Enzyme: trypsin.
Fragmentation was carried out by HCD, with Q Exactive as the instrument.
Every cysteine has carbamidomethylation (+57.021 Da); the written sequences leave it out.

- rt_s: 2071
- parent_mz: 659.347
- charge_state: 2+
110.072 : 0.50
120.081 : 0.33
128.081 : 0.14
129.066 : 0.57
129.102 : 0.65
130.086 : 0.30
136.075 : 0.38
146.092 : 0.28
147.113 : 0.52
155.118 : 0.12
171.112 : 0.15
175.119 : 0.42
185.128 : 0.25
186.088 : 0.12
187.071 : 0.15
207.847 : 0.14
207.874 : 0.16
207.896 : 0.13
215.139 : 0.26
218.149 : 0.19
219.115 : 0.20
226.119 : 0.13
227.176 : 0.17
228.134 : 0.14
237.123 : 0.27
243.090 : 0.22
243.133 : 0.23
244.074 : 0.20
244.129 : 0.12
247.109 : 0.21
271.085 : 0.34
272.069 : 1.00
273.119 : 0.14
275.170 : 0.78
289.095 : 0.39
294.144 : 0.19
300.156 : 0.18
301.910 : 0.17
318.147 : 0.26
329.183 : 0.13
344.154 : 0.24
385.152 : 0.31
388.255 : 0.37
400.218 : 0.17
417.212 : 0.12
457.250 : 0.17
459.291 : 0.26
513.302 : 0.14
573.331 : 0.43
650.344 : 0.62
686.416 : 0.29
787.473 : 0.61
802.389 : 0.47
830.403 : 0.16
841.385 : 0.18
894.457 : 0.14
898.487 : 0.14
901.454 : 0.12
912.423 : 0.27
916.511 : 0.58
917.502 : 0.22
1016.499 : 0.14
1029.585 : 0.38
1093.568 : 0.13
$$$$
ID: QCLETLNALGAK, probability 99%
Calculated monoisotopic mass: 1316.6758 Da | Intensity explained: 59% | Cleavages seen: 10 of 11 | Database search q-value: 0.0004 | Peptide ends: one end was not made by the enzyme | Stretches of unproven order: Q1-C2
Peak assignments: b2-NH3 (272.069), y3 (275.170), y1-H2O (129.102), precursor-H2O++ (650.344), y8 (787.473), y9 (916.511), int GA (129.066), y1 (147.113), y6 (573.331), b2 (289.095), y10 (1029.585), y4 (388.255), b2-H2O (271.085), b3-NH3 (385.152), y1-NH3 (130.086), y7 (686.416), b8-H2O (912.423), int TL (215.139), y5 (459.291), int AL (185.128), int LE (243.133), y2 (218.149), b7-H2O (841.385), int TLNA (400.218), int LG (171.112), int LN (228.134), y9-H2O (898.487), int TLN (329.183), int NA (186.088)